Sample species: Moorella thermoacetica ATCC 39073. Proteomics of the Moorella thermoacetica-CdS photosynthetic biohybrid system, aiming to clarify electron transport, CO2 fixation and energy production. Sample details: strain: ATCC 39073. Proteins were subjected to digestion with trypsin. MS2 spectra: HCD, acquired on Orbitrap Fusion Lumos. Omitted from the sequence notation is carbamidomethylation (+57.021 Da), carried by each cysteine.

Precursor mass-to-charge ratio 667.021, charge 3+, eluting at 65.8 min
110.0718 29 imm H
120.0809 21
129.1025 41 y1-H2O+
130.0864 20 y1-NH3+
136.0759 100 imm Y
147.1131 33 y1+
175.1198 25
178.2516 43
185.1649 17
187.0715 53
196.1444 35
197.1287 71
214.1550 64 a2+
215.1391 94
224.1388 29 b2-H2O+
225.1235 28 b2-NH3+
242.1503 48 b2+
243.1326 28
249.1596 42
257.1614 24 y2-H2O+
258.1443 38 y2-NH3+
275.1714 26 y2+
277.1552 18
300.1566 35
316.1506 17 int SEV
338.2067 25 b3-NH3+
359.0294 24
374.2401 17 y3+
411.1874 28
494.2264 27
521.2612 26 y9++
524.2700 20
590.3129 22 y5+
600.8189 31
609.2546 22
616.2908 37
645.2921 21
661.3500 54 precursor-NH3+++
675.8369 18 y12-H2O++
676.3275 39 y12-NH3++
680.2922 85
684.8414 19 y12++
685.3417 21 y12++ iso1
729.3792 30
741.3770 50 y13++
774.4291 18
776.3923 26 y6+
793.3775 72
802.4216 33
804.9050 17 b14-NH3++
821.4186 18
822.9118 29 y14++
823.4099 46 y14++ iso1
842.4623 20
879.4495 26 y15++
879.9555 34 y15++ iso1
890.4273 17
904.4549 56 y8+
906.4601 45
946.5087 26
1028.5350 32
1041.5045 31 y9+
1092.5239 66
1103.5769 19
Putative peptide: QLLYLQAQHGAWSEVQK [99%]
Modified residues: none
Molecular formula: C91H139N25O26
Calculated mass: 1998.0323 Da
Share of listed intensity explained: 47%
Neutral mass: 1998.041 Da
Order taken from the database: Q1-L2, Q6-Q8, G10-A11, S13-E14
Probably co-isolated: EIGELIADAM(ox)EK (2+), giving b2+ 243.1326, b3+ 300.1566, y4+ 494.2264, y5+ 609.2546, y6+ 680.2922, y7+ 793.3775, y8+ 906.4601, y10+ 1092.5239